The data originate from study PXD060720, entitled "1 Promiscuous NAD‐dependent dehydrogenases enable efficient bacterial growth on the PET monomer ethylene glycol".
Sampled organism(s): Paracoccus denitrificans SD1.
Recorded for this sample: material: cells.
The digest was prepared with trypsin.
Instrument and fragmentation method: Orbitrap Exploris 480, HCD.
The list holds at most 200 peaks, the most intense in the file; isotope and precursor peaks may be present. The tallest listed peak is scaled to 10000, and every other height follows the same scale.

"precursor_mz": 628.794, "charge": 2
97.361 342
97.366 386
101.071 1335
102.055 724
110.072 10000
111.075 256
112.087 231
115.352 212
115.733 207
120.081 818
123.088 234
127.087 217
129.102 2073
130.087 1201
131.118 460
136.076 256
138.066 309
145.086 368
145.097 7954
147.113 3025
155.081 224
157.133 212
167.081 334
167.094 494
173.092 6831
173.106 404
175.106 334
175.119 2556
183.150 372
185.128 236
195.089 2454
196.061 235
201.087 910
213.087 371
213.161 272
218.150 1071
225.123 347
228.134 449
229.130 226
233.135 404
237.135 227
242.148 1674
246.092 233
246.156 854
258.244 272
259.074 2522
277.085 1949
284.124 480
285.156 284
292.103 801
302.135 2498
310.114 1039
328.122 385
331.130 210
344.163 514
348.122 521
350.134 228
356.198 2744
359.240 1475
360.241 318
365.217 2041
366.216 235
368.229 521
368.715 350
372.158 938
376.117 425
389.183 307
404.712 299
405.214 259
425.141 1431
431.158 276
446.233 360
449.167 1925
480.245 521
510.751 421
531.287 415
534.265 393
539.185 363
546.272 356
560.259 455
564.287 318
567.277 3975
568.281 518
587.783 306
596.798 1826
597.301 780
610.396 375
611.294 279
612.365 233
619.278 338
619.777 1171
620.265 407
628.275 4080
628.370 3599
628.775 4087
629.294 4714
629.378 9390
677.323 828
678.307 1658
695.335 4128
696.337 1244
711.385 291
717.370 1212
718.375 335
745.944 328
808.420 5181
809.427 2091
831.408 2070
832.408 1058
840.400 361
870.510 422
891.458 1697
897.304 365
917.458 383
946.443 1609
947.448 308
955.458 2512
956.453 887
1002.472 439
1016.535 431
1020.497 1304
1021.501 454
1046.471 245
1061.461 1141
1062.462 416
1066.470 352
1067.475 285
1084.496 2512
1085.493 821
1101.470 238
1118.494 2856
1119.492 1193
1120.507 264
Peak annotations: 147.113 = y1; 218.150 = y2; 365.217 = y3; 480.245 = y4; 567.277 = y5; 695.335 = y6; 808.420 = y7; 404.712 = y7^2; 955.458 = y8; 1084.496 = y9; 173.092 = b2; 302.135 = b3; 449.167 = b4; 129.102 = y1-H2O; 130.087 = y1-NH3; 677.323 = y6-H2O; 678.307 = y6-NH3; 891.458 = y8-CH4SO; 1020.497 = y9-CH4SO; 155.081 = b2-H2O; 284.124 = b3-H2O; 431.158 = b4-H2O; 145.097 = a2; 596.798 = precursor-CH4SO^2; 201.087 = internal-AE; 242.148 = internal-IQ; 259.074 = internal-EM(+15.99)-H2O; 277.085 = internal-EM(+15.99); 348.122 = internal-AEM(+15.99); 350.134 = internal-SDF; 389.183 = internal-M(+15.99)IQ; 101.071 = immonium Q; 102.055 = immonium E; 120.081 = immonium F; 405.214 = y7^2 M+1; 568.281 = y5 M+1; 597.301 = precursor-CH4SO^2 M+1; 696.337 = y6 M+1; 809.427 = y7 M+1; 956.453 = y8 M+1; 1021.501 = y9-CH4SO M+1; 1085.493 = y9 M+1
Interpretation: TAEM(+15.99)IQSDFAK, confident
Matched intensity: 47%
Cleavages seen: 9 of 10
Measured neutral mass: 1255.573 Da
Stretches of unproven order: T1-A2